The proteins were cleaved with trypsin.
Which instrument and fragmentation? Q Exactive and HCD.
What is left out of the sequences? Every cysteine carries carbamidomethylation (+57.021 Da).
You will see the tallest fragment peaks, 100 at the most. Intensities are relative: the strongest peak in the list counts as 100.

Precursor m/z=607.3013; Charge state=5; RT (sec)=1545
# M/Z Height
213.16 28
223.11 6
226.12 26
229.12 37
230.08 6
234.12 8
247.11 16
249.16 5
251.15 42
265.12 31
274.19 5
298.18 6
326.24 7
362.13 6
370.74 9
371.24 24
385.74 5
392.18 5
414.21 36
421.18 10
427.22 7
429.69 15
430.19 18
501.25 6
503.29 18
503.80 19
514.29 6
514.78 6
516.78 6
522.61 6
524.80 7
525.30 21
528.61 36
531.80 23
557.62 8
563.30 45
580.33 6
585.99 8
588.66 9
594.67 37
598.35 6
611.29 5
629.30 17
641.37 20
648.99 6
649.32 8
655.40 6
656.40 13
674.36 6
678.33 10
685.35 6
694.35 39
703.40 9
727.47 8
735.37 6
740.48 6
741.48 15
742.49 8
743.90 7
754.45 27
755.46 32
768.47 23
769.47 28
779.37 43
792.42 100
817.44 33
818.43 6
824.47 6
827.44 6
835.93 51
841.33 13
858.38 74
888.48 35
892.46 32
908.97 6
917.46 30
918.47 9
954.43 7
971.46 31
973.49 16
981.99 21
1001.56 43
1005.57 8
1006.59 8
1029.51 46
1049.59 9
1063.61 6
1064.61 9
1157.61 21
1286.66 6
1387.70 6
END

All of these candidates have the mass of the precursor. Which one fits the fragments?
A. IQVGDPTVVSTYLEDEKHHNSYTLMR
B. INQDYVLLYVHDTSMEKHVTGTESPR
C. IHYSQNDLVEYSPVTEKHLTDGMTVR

Which one? C, IHYSQNDLVEYSPVTEKHLTDGMTVR. Matched b and y ions: 1 for A, 1 for B and 24 for C.

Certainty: very high
What each peak is: {"213.16": "internal-LV", "229.12": "internal-DL", "230.08": "internal-ND", "251.15": "b2", "274.19": "y2", "298.18": "internal-PVT", "392.18": "internal-VEY", "414.21": "b3", "421.18": "b7-NH3++", "427.22": "internal-PVTE", "429.69": "b7++", "501.25": "b4", "528.61": "y14+++", "557.62": "y15+++", "563.30": "y5", "611.29": "b5-H2O", "629.30": "b5", "678.33": "y6", "685.35": "y12-H2O++", "694.35": "y12++", "735.37": "y13-NH3++", "743.90": "y13++", "779.37": "y7", "792.42": "y14++", "835.93": "y15++", "858.38": "b7", "892.46": "y8", "917.46": "y16++", "954.43": "b8-NH3", "971.46": "b8", "981.99": "y17++", "1029.51": "y9", "1157.61": "y10", "1286.66": "y11", "1387.70": "y12"}